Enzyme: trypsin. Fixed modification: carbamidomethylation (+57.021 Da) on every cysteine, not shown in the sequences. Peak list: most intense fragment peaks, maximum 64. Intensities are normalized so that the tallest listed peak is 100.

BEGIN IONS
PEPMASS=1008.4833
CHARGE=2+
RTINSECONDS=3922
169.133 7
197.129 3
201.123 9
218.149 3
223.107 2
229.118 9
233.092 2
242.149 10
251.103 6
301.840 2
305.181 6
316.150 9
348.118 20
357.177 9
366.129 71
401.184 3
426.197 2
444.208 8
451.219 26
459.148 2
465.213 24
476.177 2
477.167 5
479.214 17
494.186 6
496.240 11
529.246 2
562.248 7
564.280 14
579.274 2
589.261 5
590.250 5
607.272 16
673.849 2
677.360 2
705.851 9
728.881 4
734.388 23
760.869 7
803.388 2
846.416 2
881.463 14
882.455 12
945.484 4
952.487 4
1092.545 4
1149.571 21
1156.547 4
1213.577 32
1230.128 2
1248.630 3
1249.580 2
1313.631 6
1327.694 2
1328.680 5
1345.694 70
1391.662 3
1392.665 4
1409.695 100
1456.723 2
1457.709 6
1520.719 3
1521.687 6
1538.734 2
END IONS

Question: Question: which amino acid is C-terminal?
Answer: K, lysine.

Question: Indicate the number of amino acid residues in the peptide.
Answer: It contains 19 residues.

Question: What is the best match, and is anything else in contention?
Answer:
- YSDLQPVGM[+15.9949]GAFGLVCSAK (0.99)

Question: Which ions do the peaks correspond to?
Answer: 1409.695: y14; 366.129: b3; 1345.694: y14-CH4SO; 1213.577: y12; 451.219: a4; 465.213: y4; 734.388: y7; 1149.571: y12-CH4SO; 348.118: b3-H2O; 479.214: b4; 607.272: b5; 564.280: y5; 881.463: y8; 242.149: LQ internal; 201.123: y2-NH3; 316.150: SDL internal; 357.177: DLQ internal; 229.118: DL internal; 444.208: SDLQ internal; 169.133: PV-CO internal; 760.869: y15-NH3++; 251.103: b2; 305.181: y3; 590.250: b5-NH3; 589.261: b5-H2O; 952.487: y9; 1392.665: y14-NH3; 1156.547: y11; 1092.545: y11-CH4SO; 1391.662: y14-H2O; 197.129: PV internal; 218.149: y2; 1520.719: y15-NH3; 401.184: PVGM[+15.9949] internal; 223.107: a2; 529.246: PVGM[+15.9949]GA internal; 677.360: y6; 803.388: b7; 233.092: b2-H2O; 579.274: a5

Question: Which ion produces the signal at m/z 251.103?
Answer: That peak, m/z 251.103, is b2: the first 2 residues (YS), charge 1+.

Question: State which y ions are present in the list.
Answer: y2, y3, y4, y5, y6, y7, y8, y9, y11, y12 and y14.

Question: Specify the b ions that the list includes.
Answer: b2, b3, b4, b5 and b7.